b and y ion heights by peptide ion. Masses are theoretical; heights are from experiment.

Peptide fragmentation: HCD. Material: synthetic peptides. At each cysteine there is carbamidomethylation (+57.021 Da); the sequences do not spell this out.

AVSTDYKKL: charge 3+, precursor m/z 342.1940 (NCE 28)
(132.102,240) <y1+>
(171.113,470) <b2+>
(258.145,90) <b3+>
(260.197,710) <y2+>
(276.181,220) <y4++>
(333.695,100) <y5++>
(384.219,580) <y6++>
(388.292,290) <y3+>
(427.735,790) <y7++>
(551.355,520) <y4+>
(666.382,1000) <y5+>
(767.430,310) <y6+>
(854.462,210) <y7+>

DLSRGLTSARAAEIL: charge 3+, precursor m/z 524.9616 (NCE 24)
(132.102,310) <y1+>
(245.186,50) <y2+>
(600.328,40) <b12++>
(664.849,780) <b13++>
(672.883,30) <y13++>
(721.392,1000) <b14++>

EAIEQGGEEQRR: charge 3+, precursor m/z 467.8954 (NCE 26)
(175.119,20) <y1+>
(201.087,70) <b2+>
(294.664,10) <y4++>
(314.171,10) <b3+>
(387.696,40) <y6++>
(416.207,550) <y7++>
(480.236,600) <y8++>
(544.758,1000) <y9++>
(588.321,50) <y4+>
(601.300,470) <y10++>
(636.818,70) <y11++>

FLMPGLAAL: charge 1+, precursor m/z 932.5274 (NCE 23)
(261.160,20) <b2+>
(392.200,10) <b3+>
(541.334,1000) <y6+>
(546.274,20) <b5+>
(659.359,170) <b6+>
(672.375,180) <y7+>
(730.396,270) <b7+>
(801.433,250) <b8+>

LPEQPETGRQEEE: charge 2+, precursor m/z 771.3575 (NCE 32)
(148.060,20) <y1+>
(211.144,100) <b2+>
(340.187,110) <b3+>
(468.245,150) <b4+>
(537.739,80) <y9++>
(601.768,20) <y10++>
(633.310,10) <b11++>
(694.341,10) <b6+>
(697.831,30) <b12++>
(714.815,290) <y12++>
(747.327,70) <y6+>
(848.374,100) <y7+>
(977.417,60) <y8+>
(1008.511,10) <b9+>
(1074.470,1000) <y9+>
(1202.528,100) <y10+>
(1331.571,130) <y11+>
(1428.624,30) <y12+>

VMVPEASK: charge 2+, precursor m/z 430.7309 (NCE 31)
(147.113,20) <y1+>
(231.116,620) <b2+>
(234.145,80) <y2+>
(266.142,90) <y5++>
(305.182,230) <y3+>
(315.676,10) <y6++>
(330.185,20) <b3+>
(434.225,60) <y4+>
(531.277,1000) <y5+>
(630.346,580) <y6+>
(761.386,170) <y7+>

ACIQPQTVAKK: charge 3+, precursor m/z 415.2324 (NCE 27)
(147.113,110) <y1+>
(223.160,20) <y4++>
(232.075,790) <b2+>
(273.684,30) <y5++>
(275.208,80) <y2+>
(345.159,210) <b3+>
(346.245,210) <y3+>
(386.240,550) <y7++>
(445.313,190) <y4+>
(450.269,40) <y8++>
(473.218,230) <b4+>
(506.811,220) <y9++>
(546.361,480) <y5+>
(570.270,30) <b5+>
(586.826,240) <y10++>
(674.420,50) <y6+>
(698.329,20) <b6+>
(771.472,1000) <y7+>
(899.531,60) <y8+>

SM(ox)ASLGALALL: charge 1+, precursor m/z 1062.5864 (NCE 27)
(235.075,70) <b2+>
(245.186,20) <y2+>
(306.112,150) <b3+>
(316.223,20) <y3+>
(393.144,100) <b4+>
(429.307,20) <y4+>
(506.228,100) <b5+>
(557.366,60) <y6+>
(563.249,110) <b6+>
(634.286,550) <b7+>
(670.450,70) <y7+>
(747.371,620) <b8+>
(757.482,20) <y8+>
(818.408,1000) <b9+>
(828.519,20) <y9+>
(931.492,460) <b10+>

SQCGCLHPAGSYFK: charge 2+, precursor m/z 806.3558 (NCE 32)
(147.113,180) <y1+>
(216.098,320) <b2+>
(294.181,220) <y2+>
(376.129,90) <b3+>
(457.245,80) <y3+>
(544.277,30) <y4+>
(593.181,60) <b5+>
(601.298,130) <y5+>
(618.795,30) <y11++>
(672.335,90) <y6+>
(698.810,200) <y12++>
(706.265,20) <b6+>
(769.388,1000) <y7+>
(843.324,290) <b7+>
(906.447,170) <y8+>
(940.376,30) <b8+>
(1011.414,20) <b9+>
(1019.531,80) <y9+>
(1068.435,20) <b10+>
(1155.467,60) <b11+>
(1179.562,80) <y10+>
(1236.583,190) <y11+>
(1318.530,50) <b12+>
(1396.614,230) <y12+>
(1465.599,30) <b13+>

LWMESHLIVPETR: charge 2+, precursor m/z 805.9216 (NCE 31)
(175.119,200) <y1+>
(276.167,580) <y2+>
(300.171,610) <b2+>
(431.211,80) <b3+>
(482.782,180) <y8++>
(502.262,1000) <y4+>
(526.298,130) <y9++>
(560.254,70) <b4+>
(590.820,140) <y10++>
(601.330,530) <y5+>
(656.340,390) <y11++>
(714.414,880) <y6+>
(749.380,280) <y12++>
(784.345,270) <b6+>
(827.499,680) <y7+>
(897.429,400) <b7+>
(964.557,510) <y8+>
(1010.513,260) <b8+>
(1051.589,510) <y9+>
(1109.581,240) <b9+>
(1180.632,340) <y10+>
(1311.673,430) <y11+>
(1335.677,40) <b11+>

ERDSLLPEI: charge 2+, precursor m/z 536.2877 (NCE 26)
(132.102,80) <y1+>
(261.145,20) <y2+>
(357.693,20) <b6++>
(358.197,590) <y3+>
(406.219,40) <b7++>
(470.740,10) <b8++>
(471.281,20) <y4+>
(601.294,70) <b5+>
(714.378,1000) <b6+>
(940.473,180) <b8+>